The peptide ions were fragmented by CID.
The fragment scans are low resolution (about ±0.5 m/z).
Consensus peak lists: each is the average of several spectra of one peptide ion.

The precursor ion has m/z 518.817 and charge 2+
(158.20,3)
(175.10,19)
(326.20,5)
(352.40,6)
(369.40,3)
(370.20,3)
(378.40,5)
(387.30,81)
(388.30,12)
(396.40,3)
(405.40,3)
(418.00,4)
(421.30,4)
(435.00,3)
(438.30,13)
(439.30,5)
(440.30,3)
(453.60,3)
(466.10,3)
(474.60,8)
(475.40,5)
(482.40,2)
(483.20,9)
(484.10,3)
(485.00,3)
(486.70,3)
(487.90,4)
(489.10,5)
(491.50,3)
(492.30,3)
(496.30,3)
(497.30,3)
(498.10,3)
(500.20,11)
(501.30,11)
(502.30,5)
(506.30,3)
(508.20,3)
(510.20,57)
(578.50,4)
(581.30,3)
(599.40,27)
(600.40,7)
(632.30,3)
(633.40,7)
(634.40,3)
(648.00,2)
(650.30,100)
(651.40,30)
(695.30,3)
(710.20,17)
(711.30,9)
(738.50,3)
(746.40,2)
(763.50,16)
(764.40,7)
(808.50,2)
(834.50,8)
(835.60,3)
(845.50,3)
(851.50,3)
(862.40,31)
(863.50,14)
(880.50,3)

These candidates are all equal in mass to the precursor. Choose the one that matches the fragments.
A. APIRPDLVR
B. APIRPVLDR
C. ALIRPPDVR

Answer A: APIRPDLVR. Matched b and y ions per candidate: 11 for A, 9 for B and 7 for C.

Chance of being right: 99%
Ions assigned: 650.30 (b6), 387.30 (y3), 510.20 (precursor-H2O²⁺), 862.40 (b8), 651.40 (b6 M+1), 599.40 (y5), 175.10 (y1), 763.50 (b7), 863.50 (b8 M+1), 438.30 (b4), 388.30 (y3 M+1), 483.20 (y8²⁺), 834.50 (a8), 764.40 (b7 M+1), 633.40 (b6-NH3), 600.40 (y5 M+1), 439.30 (b4 M+1), 421.30 (b4-NH3), 632.30 (b6-H2O), 738.50 (y6-NH3), 851.50 (y7-NH3), 158.20 (y1-NH3), 634.40 (b6-NH3 M+1), 845.50 (b8-NH3), 581.30 (y5-H2O), 746.40 (b7-NH3)